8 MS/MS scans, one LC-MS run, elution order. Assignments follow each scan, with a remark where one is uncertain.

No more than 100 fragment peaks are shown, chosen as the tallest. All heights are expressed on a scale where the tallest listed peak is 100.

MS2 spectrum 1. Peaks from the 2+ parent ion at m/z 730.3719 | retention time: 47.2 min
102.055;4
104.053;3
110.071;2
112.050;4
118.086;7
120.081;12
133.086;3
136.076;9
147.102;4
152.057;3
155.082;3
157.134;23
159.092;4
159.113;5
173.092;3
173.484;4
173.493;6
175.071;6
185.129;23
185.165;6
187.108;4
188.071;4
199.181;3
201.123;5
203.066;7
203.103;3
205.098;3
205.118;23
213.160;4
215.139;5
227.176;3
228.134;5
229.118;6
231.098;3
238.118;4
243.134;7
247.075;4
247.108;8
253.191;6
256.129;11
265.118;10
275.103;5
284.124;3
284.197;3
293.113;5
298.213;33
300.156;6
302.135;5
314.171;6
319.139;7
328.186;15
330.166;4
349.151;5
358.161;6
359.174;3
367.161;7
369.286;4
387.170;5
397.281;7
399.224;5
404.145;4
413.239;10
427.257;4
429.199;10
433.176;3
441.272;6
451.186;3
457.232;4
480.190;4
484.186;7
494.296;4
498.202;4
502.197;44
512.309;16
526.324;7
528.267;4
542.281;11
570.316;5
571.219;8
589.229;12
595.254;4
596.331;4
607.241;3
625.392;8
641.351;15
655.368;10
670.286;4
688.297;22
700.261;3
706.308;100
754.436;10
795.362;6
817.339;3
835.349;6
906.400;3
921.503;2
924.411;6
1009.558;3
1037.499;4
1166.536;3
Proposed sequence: AILVDLEPGTMDSV 0.99
Mods: none; Explained intensity: 54%; Backbone bonds with an ion: 9 of 13; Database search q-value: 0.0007; Specificity: one end was not made by the enzyme; Order taken from the database: A1-I2, P8-T10, M11-D12
Peak labels:
mz,ion
118.086,y1
205.118,y2
451.186,y4
706.308,y7
835.349,y8
185.129,b2
298.213,b3
397.281,b4
512.309,b5
625.392,b6
754.436,b7
1009.558,b10
187.108,y2-H2O
302.135,y3-H2O
433.176,y4-H2O
688.297,y7-H2O
817.339,y8-H2O
494.296,b5-H2O
157.134,a2
369.286,a4
238.118,internal PGT-H2O
256.129,internal PGT
284.124,internal EPG
328.186,internal LVD
358.161,internal DLE
387.170,internal PGTM
441.272,internal ILVD
457.232,internal VDLE
502.197,internal PGTMD
589.229,internal PGTMDS
102.055,imm. E
104.053,imm. M

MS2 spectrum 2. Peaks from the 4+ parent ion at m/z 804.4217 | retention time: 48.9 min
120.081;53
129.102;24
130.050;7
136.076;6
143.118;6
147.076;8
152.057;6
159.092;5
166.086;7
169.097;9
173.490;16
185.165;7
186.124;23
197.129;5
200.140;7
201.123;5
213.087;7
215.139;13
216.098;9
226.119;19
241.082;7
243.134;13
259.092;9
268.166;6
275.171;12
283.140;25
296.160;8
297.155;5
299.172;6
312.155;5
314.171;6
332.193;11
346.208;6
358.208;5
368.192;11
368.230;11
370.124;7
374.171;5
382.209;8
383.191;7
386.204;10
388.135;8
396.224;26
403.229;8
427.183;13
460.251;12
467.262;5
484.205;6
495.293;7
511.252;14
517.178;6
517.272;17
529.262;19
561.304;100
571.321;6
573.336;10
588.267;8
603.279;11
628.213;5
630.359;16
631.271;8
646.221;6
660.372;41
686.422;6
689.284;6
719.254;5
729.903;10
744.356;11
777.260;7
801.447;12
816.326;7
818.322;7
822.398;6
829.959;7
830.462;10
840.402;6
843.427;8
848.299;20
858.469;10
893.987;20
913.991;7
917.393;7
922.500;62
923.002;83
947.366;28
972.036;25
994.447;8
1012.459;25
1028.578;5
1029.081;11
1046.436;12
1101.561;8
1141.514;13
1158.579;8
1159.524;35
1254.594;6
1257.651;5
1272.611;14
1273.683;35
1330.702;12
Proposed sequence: ELASQPDVDGFLVGGASLKPEFVDIINAK[+57.0215]Q 0.35; else ELASQPDVDGFLVGGASLK[+57.0215]PEFVDIINAKQ 0.30
Same sequence; the site is what is uncertain.
Peak labels (best match):
mz,ion
147.076,y1
332.193,y2
403.229,y3
517.272,y4
630.359,y5
858.469,y7
1330.702,y11
729.903,y12 2+
829.959,y14 2+
893.987,y16 2+
922.500,y17 2+
972.036,y18 2+
1028.578,y19 2+
243.134,b2
314.171,b3
529.262,b5
1012.459,b10
1159.524,b11
1272.611,b12
130.050,y1-NH3
386.204,y3-NH3
913.991,y17-NH3 2+
296.160,b3-H2O
383.191,b4-H2O
511.252,b5-H2O
822.398,b8-H2O
994.447,b10-H2O
1141.514,b11-H2O
1254.594,b12-H2O
215.139,a2
216.098,internal GAS
299.172,internal INA
312.155,internal PDV
374.171,internal PEF
427.183,internal PDVD
484.205,internal PDVDG
588.267,internal PEFVD
631.271,internal PDVDGF
120.081,imm. F
830.462,y14 2+ 13C
923.002,y17 2+ 13C
1029.081,y19 2+ 13C

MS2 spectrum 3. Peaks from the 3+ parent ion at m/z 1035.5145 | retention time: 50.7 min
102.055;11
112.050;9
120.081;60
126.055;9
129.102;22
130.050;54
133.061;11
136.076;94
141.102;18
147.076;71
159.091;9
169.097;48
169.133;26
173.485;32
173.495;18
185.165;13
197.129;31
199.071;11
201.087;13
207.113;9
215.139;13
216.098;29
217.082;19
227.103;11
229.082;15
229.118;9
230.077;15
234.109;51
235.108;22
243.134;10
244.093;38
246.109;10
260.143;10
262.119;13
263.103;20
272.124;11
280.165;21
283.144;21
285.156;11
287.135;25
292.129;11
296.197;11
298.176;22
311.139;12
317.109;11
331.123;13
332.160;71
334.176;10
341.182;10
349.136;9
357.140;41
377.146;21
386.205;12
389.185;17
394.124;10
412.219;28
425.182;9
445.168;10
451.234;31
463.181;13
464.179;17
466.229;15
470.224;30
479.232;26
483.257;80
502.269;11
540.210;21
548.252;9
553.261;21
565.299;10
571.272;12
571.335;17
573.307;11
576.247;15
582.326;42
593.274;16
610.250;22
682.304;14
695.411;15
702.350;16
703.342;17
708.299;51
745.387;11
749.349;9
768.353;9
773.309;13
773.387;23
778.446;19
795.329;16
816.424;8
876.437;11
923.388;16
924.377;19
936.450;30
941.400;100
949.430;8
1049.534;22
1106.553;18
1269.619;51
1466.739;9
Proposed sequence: MKEIAEAYLGYPVTNAVITVPAYFNDSQ 0.99
Mods: none; Explained intensity: 61%; Backbone bonds with an ion: 18 of 27; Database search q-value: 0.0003; Specificity: one end was not made by the enzyme; Order taken from the database: M1-K2, P12-A16, V17-V20, P21-A22
Peak labels:
mz,ion
147.076,y1
234.109,y2
349.136,y3
463.181,y4
610.250,y5
773.309,y6
941.400,y8
260.143,b2
389.185,b3
502.269,b4
573.307,b5
702.350,b6
773.387,b7
936.450,b8
1049.534,b9
1106.553,b10
1269.619,b11
876.437,b16 2+
130.050,y1-NH3
216.098,y2-H2O
217.082,y2-NH3
331.123,y3-H2O
445.168,y4-H2O
923.388,y8-H2O
924.377,y8-NH3
745.387,a7
272.124,internal AEA
280.165,internal PVT-H2O
285.156,internal NAV
287.135,internal TNA
298.176,internal PVT
317.109,internal NDS
332.160,internal PAY
334.176,internal YLG
377.146,internal FND
386.205,internal VTNA
412.219,internal PVTN
425.182,internal YFN
464.179,internal FNDS
479.232,internal PAYF
483.257,internal PVTNA
540.210,internal YFND
582.326,internal PVTNAV
593.274,internal PAYFN
708.299,internal PAYFND
102.055,imm. E
120.081,imm. F
136.076,imm. Y

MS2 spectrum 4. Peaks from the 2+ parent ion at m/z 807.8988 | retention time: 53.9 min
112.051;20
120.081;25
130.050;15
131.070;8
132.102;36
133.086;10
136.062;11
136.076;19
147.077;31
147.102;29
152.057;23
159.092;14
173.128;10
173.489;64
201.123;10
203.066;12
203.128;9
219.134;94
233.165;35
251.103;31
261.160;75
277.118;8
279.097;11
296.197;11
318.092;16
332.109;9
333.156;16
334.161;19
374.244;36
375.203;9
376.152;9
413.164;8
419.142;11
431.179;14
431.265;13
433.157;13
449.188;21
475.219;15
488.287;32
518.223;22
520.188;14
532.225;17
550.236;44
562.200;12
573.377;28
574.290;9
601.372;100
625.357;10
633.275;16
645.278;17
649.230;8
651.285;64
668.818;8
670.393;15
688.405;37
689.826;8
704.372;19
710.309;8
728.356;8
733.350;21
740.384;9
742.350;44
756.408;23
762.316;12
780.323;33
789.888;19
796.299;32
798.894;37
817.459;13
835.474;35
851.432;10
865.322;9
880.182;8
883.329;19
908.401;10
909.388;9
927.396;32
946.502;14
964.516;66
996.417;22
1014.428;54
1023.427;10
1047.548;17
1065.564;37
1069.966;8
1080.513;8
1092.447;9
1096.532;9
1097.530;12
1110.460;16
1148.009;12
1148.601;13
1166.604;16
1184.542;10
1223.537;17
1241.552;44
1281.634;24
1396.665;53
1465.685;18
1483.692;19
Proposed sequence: LFIGGLSFETTDDSL 0.99
Mods: none; Explained intensity: 64%; Backbone bonds with an ion: 13 of 14; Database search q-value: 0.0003; Specificity: one end was not made by the enzyme; Order taken from the database: L1-F2
Peak labels:
mz,ion
132.102,y1
219.134,y2
334.161,y3
449.188,y4
550.236,y5
651.285,y6
780.323,y7
927.396,y8
1014.428,y9
1184.542,y11
1241.552,y12
261.160,b2
374.244,b3
431.265,b4
488.287,b5
601.372,b6
688.405,b7
835.474,b8
964.516,b9
1065.564,b10
1166.604,b11
1281.634,b12
1396.665,b13
1483.692,b14
201.123,y2-H2O
431.179,y4-H2O
532.225,y5-H2O
633.275,y6-H2O
762.316,y7-H2O
909.388,y8-H2O
996.417,y9-H2O
1223.537,y12-H2O
670.393,b7-H2O
817.459,b8-H2O
946.502,b9-H2O
1047.548,b10-H2O
1148.601,b11-H2O
1465.685,b14-H2O
233.165,a2
573.377,a6
798.894,prec-H2O 2+
203.066,internal DS
277.118,internal FE
318.092,internal DDS
332.109,internal TDD
375.203,internal FIGG
419.142,internal TDDS
433.157,internal TTDD
120.081,imm. F

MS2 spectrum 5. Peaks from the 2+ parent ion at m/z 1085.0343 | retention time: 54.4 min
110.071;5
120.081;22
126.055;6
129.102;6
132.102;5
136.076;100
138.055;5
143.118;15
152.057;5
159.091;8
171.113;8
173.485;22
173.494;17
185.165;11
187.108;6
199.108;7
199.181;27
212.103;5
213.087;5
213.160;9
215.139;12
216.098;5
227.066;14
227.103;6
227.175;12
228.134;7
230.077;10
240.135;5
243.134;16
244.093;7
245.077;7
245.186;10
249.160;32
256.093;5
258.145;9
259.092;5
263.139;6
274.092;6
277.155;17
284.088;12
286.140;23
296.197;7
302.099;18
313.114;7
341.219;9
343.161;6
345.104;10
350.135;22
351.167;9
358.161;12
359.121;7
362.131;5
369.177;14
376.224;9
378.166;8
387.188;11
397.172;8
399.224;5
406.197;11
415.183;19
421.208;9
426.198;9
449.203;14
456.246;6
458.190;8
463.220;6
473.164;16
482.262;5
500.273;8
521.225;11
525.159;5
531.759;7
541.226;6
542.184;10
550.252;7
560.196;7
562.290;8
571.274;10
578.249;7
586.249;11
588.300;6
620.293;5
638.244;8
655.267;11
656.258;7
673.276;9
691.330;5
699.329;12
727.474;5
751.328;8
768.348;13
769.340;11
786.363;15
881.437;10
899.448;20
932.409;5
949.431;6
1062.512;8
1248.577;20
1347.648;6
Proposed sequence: IINDDQSLYADVYLEDGLI 0.99
Mods: none; Explained intensity: 47%; Backbone bonds with an ion: 12 of 18; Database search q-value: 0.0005; Specificity: one end was not made by the enzyme; Order taken from the database: A10-D11, Y13-G17
Peak labels:
mz,ion
132.102,y1
245.186,y2
227.175,b2
341.219,b3
456.246,b4
571.274,b5
699.329,b6
786.363,b7
899.448,b8
1062.512,b9
1248.577,b11
1347.648,b12
399.224,y4-H2O
768.348,b7-H2O
769.340,b7-NH3
881.437,b8-H2O
199.181,a2
284.088,internal EDG-H2O
286.140,internal ADV
302.099,internal EDG
343.161,internal IND
345.104,internal NDD
350.135,internal YAD
358.161,internal LED
359.121,internal DDQ
376.224,internal VYL
378.166,internal DVY
406.197,internal YLE
415.183,internal LEDG
449.203,internal YADV
458.190,internal INDD
463.220,internal LYAD
473.164,internal NDDQ
521.225,internal YLED
136.076,imm. Y

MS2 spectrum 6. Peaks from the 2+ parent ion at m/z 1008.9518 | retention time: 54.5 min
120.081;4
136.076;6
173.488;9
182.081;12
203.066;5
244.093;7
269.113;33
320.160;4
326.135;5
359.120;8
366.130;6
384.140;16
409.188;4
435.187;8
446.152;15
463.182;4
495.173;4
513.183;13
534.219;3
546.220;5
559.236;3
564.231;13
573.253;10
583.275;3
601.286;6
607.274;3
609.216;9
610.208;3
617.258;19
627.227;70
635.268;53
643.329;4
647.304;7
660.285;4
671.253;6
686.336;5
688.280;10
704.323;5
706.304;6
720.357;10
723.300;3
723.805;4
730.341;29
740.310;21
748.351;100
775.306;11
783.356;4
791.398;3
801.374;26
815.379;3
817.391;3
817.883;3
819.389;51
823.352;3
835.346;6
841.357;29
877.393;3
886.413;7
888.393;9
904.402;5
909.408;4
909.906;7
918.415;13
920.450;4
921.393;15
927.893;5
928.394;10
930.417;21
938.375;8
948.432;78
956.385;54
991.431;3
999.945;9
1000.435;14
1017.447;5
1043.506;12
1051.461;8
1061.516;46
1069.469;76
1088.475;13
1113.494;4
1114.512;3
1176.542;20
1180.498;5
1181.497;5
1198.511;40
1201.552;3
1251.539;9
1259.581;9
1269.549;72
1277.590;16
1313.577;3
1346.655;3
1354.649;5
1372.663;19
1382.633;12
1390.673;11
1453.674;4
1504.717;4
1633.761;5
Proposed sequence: TAFDEAIAELDTLNEDSY 0.99
Mods: none; Explained intensity: 82%; Backbone bonds with an ion: 15 of 17; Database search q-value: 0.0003; Specificity: one end was not made by the enzyme; Order taken from the database: T1-F3
Peak labels:
mz,ion
182.081,y1
269.113,y2
384.140,y3
513.183,y4
627.227,y5
740.310,y6
841.357,y7
956.385,y8
1069.469,y9
1198.511,y10
1269.549,y11
1382.633,y12
1453.674,y13
320.160,b3
435.187,b4
564.231,b5
635.268,b6
748.351,b7
819.389,b8
948.432,b9
1061.516,b10
1176.542,b11
1277.590,b12
1390.673,b13
1504.717,b14
1633.761,b15
366.130,y3-H2O
495.173,y4-H2O
609.216,y5-H2O
823.352,y7-H2O
938.375,y8-H2O
1051.461,y9-H2O
1180.498,y10-H2O
1251.539,y11-H2O
546.220,b5-H2O
617.258,b6-H2O
730.341,b7-H2O
801.374,b8-H2O
930.417,b9-H2O
1043.506,b10-H2O
1259.581,b12-H2O
1372.663,b13-H2O
607.274,a6
720.357,a7
791.398,a8
999.945,prec-H2O 2+
1000.435,prec-NH3 2+
203.066,internal DS
244.093,internal NE
359.120,internal NED
446.152,internal NEDS
463.182,internal AFDE
120.081,imm. F
136.076,imm. Y
1181.497,y10-H2O 13C

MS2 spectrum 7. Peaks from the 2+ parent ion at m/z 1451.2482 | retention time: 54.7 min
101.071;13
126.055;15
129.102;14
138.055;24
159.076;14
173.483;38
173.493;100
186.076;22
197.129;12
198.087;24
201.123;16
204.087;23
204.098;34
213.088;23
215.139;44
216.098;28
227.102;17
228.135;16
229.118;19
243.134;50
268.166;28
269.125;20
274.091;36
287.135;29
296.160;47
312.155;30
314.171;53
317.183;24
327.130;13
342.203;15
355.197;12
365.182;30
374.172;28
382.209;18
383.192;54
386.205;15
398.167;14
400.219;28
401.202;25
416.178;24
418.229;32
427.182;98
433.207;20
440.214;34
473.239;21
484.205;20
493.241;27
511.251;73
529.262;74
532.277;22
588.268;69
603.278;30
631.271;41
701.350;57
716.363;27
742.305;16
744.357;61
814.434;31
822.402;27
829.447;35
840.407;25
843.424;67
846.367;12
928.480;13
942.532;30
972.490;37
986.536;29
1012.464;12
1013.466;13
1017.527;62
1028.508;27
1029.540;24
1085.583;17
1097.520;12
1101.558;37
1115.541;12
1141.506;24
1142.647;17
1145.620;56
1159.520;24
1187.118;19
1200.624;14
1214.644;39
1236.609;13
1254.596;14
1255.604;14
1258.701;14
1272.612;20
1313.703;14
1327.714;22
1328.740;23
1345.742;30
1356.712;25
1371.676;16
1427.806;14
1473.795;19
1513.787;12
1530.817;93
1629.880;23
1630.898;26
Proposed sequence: ELASQPDVDGFLVGGASLKPEFVDIINA 0.99
Mods: none; Explained intensity: 55%; Backbone bonds with an ion: 17 of 27; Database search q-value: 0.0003; Specificity: one end was not made by the enzyme; Order taken from the database: E1-L2, P6-V8, D9-G10, G15-A16, P20-D24, N27-A28
Peak labels:
mz,ion
204.098,y2
317.183,y3
1017.527,y9
1145.620,y10
1258.701,y11
1345.742,y12
1473.795,y14
1530.817,y15
1629.880,y16
1187.118,y23 2+
243.134,b2
314.171,b3
401.202,b4
529.262,b5
840.407,b8
1012.464,b10
1159.520,b11
1272.612,b12
1371.676,b13
1236.609,b24 2+
1327.714,y12-H2O
1513.787,y15-NH3
296.160,b3-H2O
383.192,b4-H2O
511.251,b5-H2O
822.402,b8-H2O
1141.506,b11-H2O
1254.596,b12-H2O
215.139,a2
198.087,internal GAS-H2O
216.098,internal GAS
269.125,internal ASQ-H2O
287.135,internal ASQ
312.155,internal PDV
342.203,internal DII
355.197,internal KPE
374.172,internal PEF
400.219,internal LASQ
427.182,internal PDVD
433.207,internal DGFL
440.214,internal QPDV
473.239,internal PEFV
484.205,internal PDVDG
588.268,internal PEFVD
631.271,internal PDVDGF
701.350,internal PEFVDI
101.071,imm. Q
1013.466,b10 13C
1255.604,b12-H2O 13C

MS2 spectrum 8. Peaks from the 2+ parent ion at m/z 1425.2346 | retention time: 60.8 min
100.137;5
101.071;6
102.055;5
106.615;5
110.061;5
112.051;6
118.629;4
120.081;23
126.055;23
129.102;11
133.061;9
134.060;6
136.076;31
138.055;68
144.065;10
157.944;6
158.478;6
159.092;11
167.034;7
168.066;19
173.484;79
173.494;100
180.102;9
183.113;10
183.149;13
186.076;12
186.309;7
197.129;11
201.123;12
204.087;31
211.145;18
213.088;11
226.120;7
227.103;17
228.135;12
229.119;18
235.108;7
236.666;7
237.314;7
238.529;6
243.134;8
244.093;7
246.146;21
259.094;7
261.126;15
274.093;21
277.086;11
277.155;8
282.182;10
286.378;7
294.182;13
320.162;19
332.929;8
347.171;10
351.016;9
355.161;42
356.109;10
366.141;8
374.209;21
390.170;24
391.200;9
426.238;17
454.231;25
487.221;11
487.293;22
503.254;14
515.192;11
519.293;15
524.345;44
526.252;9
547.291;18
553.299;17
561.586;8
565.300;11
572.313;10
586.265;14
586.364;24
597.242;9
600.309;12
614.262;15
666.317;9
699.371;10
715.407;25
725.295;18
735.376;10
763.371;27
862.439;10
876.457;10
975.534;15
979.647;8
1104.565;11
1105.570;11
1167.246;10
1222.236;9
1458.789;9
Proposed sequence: LM[+15.9949]EPIYLVEIQC[+57.0215]PEQVVGGIYGVLN 0.85
Mods: oxidation on M2 and carbamidomethylation on C12; Explained intensity: 20%; Backbone bonds with an ion: 11 of 24; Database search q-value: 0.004; Specificity: one end was not made by the enzyme; Order taken from the database: L1-M2, I10-I20, Y21-V23
Peak labels:
mz,ion
133.061,y1
246.146,y2
565.300,y5
261.126,b2
390.170,b3
487.221,b4
600.309,b5
763.371,b6
876.457,b7
975.534,b8
1104.565,b9
228.135,y2-H2O
229.119,y2-NH3
197.129,b2-CH4SO
699.371,b6-CH4SO
572.313,a5
735.376,a6
101.071,imm. Q
102.055,imm. E
136.076,imm. Y
1105.570,b9 13C

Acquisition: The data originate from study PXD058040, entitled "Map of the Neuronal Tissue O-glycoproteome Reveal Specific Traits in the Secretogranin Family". In terms of species, the sample is from Homo sapiens. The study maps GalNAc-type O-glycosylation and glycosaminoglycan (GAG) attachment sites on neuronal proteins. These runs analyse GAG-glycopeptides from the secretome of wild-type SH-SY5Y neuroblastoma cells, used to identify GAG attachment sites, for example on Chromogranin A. The sample: strain: SH-SY5Y; material: conditioned culture medium (secretome); genotype: wild type; medium: serum-free RPMI. Protease for the digest: trypsin. Mass spectrometer: Orbitrap Fusion. Fragmentation method: HCD.